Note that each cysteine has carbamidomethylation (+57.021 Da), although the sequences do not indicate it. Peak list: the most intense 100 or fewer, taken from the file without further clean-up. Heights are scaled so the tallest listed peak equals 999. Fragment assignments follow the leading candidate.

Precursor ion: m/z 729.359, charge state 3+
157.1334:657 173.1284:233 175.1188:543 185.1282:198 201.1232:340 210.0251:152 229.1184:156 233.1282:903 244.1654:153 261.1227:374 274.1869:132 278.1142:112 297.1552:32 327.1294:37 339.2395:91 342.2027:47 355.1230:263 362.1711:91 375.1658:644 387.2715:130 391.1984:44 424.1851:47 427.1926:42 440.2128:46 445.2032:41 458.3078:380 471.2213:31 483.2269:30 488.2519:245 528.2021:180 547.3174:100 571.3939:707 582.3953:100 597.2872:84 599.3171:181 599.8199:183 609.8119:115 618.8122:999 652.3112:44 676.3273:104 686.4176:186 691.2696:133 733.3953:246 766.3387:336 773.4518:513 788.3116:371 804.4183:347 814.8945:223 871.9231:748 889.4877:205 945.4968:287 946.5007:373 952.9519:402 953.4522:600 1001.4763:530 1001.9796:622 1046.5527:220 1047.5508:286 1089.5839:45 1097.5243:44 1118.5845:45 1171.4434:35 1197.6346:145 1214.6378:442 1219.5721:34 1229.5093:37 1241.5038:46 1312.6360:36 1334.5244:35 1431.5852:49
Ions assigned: 157.13 is a2 | 175.12 is y1 | 185.13 is b2 | 274.19 is y2 | 375.17 is int PYN | 387.27 is y3 | 391.20 is int YNL | 458.31 is y4 | 488.25 is int IPYN | 528.20 is int NLYD[Cation:Na] | 571.39 is y5 | 676.33 is y13++ | 686.42 is y6 | 773.45 is y7 | 945.50 is y9 | 952.95 is y17++ | 953.45 is y17++ 13C | 1001.48 is y18++ | 1001.98 is y18++ 13C | 1046.55 is y10 | 1047.55 is y10 13C | 1214.64 is y12
Best match: AIPYNLYDPATGDSDIALVR plus a sodium ion in place of a proton (+21.982 Da), site not determined (high)
Protein match: Coagulation factor VIIi (f7i, A0ABM3D8P3) | Observed mass: 2185.055 Da

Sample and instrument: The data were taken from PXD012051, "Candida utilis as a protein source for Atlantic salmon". Sample: Salmo salar. Conditions of this sample: material: blood plasma. enzyme=trypsin. What were the spectra measured on? Q Exactive.